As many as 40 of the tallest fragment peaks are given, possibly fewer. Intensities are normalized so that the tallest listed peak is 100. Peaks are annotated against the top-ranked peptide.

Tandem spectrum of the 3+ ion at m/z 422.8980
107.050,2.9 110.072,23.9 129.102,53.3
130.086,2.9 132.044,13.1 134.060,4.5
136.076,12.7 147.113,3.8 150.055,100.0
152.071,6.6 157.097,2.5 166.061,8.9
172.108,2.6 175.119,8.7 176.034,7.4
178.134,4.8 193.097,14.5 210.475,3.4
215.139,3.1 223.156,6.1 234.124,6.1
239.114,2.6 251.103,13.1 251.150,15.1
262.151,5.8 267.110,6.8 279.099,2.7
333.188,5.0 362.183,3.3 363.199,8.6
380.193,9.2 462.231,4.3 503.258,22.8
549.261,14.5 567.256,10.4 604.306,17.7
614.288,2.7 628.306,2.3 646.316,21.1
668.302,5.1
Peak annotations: 175.119 is y_1 +R | 262.151 is y_2 +S | 462.231 is y_4 +E[+14.0157]G | 549.261 is y_5 +S | 646.316 is y_6 +P | 251.150 is b_2 +LH | 380.193 is b_3 +E | 628.306 is y_6-H2O | 362.183 is b_3-H2O | 223.156 is a_2 | 110.072 is immonium H
Peptide call: LHELKPSE[+14.0157]GSR
Match confidence: 45%
Lower-ranked matches: LHELKPSEGSR[+14.0157] (confidence 5%)
The doubt is over which residue is modified.

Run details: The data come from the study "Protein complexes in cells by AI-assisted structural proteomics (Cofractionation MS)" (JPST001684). The sample was taken from Bacillus subtilis subsp. subtilis str. 168. Conditions of this sample: strain: 168. Proteins were proteolysed with trypsin. The data come from Q Exactive.